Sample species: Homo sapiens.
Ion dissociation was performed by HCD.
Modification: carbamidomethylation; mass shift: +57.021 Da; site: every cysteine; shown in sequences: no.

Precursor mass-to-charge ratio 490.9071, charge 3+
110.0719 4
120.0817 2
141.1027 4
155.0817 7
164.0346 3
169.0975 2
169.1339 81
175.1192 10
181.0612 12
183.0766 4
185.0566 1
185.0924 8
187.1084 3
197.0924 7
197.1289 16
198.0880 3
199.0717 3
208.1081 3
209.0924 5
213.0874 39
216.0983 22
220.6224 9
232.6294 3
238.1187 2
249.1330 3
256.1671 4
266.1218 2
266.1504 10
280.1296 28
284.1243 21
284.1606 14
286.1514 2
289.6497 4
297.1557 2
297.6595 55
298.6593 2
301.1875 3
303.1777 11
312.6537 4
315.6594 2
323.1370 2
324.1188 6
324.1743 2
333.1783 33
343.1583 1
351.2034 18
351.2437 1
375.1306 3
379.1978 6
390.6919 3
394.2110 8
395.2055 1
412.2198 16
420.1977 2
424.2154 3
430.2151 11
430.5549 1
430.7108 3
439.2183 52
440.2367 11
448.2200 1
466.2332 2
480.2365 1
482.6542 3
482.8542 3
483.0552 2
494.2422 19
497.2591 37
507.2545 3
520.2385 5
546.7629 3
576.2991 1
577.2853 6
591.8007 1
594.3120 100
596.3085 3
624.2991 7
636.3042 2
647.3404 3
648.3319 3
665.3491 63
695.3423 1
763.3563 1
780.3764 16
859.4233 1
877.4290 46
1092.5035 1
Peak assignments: H immonium at 110.0719, int AP-CO at 141.1027, a2 at 155.0817, int AP at 169.0975, int PV-CO at 169.1339, y1 at 175.1192, b2 at 183.0766, int PD-CO at 185.0924, int VS at 187.1084, int PV at 197.1289, int SQ-H2O at 198.0880, int PD at 213.0874, int SQ at 216.0983, y3(2+) at 220.6224, y4(2+) at 249.1330, int PVS-H2O at 266.1504, b3 at 280.1296, int PDA at 284.1243, int PVS at 284.1606, y2-NH3 at 286.1514, y5(2+) at 297.6595, y2 at 303.1777, y6(2+) at 333.1783, a4 at 351.2034, b4 at 379.1978, y7(2+) at 390.6919, int PVSQ at 412.2198, int PGHQ at 420.1977, y8-H2O(2+) at 430.2151, y8(2+) at 439.2183, y3 at 440.2367, b5-H2O at 448.2200, b5 at 466.2332, y4-NH3 at 480.2365, y9-H2O(2+) at 494.2422, y4 at 497.2591, y10(2+) at 546.7629, y5-NH3 at 577.2853, y5 at 594.3120, int PVSQPD at 624.2991, y6 at 665.3491, y7-NH3 at 763.3563, y7 at 780.3764, y8-H2O at 859.4233, y8 at 877.4290
Peptide matches:
  (pyro)-QAPVSQPDAPGHQR	0.99
Formula: C62H95N21O21; Calculated mass: 1469.7011 Da; Intensity explained: 86%; Bonds covered: 12 of 13; Protein's organism: Homo sapiens; Neutral mass: 1469.699 Da; Order not fixed by the main ion series: Q1-A2